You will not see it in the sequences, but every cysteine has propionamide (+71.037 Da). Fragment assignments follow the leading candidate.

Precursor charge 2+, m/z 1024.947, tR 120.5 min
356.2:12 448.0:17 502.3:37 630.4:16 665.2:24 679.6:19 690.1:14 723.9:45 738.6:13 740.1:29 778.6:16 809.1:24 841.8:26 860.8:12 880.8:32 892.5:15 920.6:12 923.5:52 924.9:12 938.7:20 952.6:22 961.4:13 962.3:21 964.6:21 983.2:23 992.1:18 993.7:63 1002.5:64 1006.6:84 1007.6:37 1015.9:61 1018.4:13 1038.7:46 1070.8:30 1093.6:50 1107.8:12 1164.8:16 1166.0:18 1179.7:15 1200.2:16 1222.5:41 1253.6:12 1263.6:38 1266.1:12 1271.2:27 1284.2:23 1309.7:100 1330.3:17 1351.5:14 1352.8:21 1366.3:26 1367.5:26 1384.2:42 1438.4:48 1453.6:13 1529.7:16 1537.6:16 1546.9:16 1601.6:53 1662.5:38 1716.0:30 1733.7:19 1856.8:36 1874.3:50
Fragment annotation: 448.0 b3, 502.3 y4, 665.2 y5, 740.1 b5, 809.1 b6-H2O, 964.6 y8, 1015.9 precursor-H2O++, 1093.6 y9, 1200.2 b9, 1222.5 y10, 1271.2 b10, 1309.7 y11, 1366.3 b11-H2O, 1367.5 b11-NH3, 1438.4 y12, 1601.6 y13, 1662.5 b13, 1716.0 y14, 1733.7 a14
Matches: {"M[+15.9949]WNYESEEDALYDVLR": "95%"}
Monoisotopic mass: 2047.8833 Da
From protein: Glu/Leu/Phe/Val dehydrogenase (CPZ25_019405, A0A4P9CF56)
Location: 45-60
Precursor neutral mass: 2047.879 Da

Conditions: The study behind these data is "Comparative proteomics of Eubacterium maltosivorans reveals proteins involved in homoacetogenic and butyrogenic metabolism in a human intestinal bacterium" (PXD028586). The sample was taken from Eubacterium maltosivorans. Recorded for this sample: material: cells; time: late exponential phase. The enzyme used for digestion was trypsin. Tandem mass spectra were obtained on LTQ Orbitrap by means of CID fragmentation. Expect fragment mass errors of up to 0.5 m/z.